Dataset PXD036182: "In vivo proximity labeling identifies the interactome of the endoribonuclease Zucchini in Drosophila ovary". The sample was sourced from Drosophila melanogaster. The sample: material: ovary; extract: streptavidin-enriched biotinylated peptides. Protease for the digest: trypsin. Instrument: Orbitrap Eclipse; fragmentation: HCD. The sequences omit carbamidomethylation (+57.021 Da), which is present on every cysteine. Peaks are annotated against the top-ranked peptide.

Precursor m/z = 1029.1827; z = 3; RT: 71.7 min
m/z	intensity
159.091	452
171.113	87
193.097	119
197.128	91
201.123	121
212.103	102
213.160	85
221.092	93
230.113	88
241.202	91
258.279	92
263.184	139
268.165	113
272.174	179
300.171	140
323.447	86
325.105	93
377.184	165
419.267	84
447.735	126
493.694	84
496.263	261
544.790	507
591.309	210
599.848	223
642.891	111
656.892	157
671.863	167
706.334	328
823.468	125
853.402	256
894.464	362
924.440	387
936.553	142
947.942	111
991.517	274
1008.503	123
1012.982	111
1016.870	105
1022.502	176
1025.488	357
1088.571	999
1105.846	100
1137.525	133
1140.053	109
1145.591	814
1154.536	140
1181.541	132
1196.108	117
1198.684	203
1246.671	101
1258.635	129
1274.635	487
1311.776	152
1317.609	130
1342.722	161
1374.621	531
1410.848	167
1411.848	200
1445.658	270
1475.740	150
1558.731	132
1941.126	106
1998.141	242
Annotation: [(591.309, "y5"), (706.334, "y6"), (853.402, "y7"), (924.440, "y8"), (1025.488, "y9"), (1154.536, "y10"), (1317.609, "y11"), (1374.621, "y12"), (1445.658, "y13"), (1558.731, "y14"), (268.165, "b3"), (823.468, "b9"), (936.553, "b10"), (1137.525, "y10-NH3"), (212.103, "internal ASA-H2O"), (230.113, "internal ASA"), (159.091, "immonium W")]
Matches:
#1 GPLINASAVLGYQGWLAGYQ[Deamidated]TAFDTQQSK - 0.90
Mods: deamidation on Q20; Calculated monoisotopic mass: 3084.5193 Da; Precursor mass error: +2.3 ppm; Share of listed intensity explained: 30%; Bond coverage: 13 of 28; Taxon: Drosophila melanogaster; Neutral mass: 3084.526 Da; Order taken from the database: G1-L3, I4-V9, G11-W15, T25-K29